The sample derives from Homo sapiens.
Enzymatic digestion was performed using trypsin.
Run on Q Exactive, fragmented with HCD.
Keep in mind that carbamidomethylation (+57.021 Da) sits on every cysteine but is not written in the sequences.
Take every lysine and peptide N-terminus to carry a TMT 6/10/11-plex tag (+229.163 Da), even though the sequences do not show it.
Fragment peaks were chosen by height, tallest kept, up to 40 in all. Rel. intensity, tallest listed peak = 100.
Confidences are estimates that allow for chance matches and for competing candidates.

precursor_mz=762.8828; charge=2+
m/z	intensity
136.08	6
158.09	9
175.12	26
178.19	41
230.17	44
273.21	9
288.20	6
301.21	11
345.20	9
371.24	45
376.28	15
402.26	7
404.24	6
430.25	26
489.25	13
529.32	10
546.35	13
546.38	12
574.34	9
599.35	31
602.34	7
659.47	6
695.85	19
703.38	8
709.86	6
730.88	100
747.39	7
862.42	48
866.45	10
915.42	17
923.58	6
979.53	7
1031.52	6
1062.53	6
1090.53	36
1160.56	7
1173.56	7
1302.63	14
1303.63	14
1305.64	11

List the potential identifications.
AEVW[Dioxidation]DLDM[Oxidation]LR [high]

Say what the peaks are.
158.09 y1-NH3, 175.12 y1, 230.17 intact tag, 273.21 a1, 288.20 y2, 301.21 b1, 371.24 y3-CH4SO, 402.26 a2, 430.25 b2, 529.32 b3, 599.35 y5-CH4SO, 730.88 prec-CH4SO++, 747.39 b4, 862.42 b5, 1031.52 y8-CH4SO, 1062.53 a7, 1090.53 b7, 1160.56 y9-CH4SO, 1173.56 b8-CH4SO

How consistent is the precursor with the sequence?
The calculated m/z equals 762.8819; accordingly, the error equals +1.2 ppm.

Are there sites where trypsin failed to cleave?
None were missed.

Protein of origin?
Enhancer of mRNA-decapping protein 4 (EDC4, Q6P2E9), residues 264 to 273.

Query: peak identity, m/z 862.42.
The peak at m/z 862.42 comes from b5, that is, the first 5 residues (AEVWD), charge 1+.